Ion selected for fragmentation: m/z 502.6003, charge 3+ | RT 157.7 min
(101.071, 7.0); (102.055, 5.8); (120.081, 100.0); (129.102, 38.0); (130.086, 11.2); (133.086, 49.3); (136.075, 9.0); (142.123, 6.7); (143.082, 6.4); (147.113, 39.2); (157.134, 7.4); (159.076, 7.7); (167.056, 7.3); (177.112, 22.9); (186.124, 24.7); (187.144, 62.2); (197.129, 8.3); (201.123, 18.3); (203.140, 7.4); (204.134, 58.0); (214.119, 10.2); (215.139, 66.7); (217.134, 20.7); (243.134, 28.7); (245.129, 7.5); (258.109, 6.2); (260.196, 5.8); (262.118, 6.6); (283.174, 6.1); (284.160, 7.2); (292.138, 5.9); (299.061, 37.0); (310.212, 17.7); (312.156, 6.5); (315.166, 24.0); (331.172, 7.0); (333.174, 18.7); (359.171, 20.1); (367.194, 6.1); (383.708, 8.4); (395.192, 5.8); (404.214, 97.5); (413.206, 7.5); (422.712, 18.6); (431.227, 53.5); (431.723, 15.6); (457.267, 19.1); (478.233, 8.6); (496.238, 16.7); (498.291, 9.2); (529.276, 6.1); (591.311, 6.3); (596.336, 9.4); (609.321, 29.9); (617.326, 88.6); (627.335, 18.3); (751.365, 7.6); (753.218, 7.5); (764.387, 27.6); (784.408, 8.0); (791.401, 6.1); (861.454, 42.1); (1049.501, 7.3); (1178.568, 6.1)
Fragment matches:
102.055 immonium E
120.081 immonium F
129.102 y1-H2O
130.086 y1-NH3
147.113 y1
186.124 y2-H2O
187.144 a2
197.129 b2-H2O
204.134 y2
214.119 int NV
215.139 b2
217.134 int PF-CO
243.134 int IE
245.129 int PF
258.109 int AEG
262.118 int FN
310.212 b3-H2O
315.166 y3-H2O
333.174 y3
359.171 int PFN
404.214 y4
422.712 y8-NH3++
431.227 y8++
457.267 b4
529.276 int PFNVA
617.326 y6
627.335 b6-H2O
764.387 y7
861.454 y8
1178.568 y11
Possible identities: {"LTIESTPFNVAEGK": 0.99}
Share of listed intensity explained: 71%; Cleavages seen: 10 of 13; Neutral mass: 1504.779 Da; Residues the ladder does not order: L1-T2, S5-T6, N9-V10

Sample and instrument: Biological source: Homo sapiens. Recorded for this sample: material: colorectal tissue, microdissected cells (FFPE); clinical group: cancer. The protease used was trypsin. Fragmentation | HCD.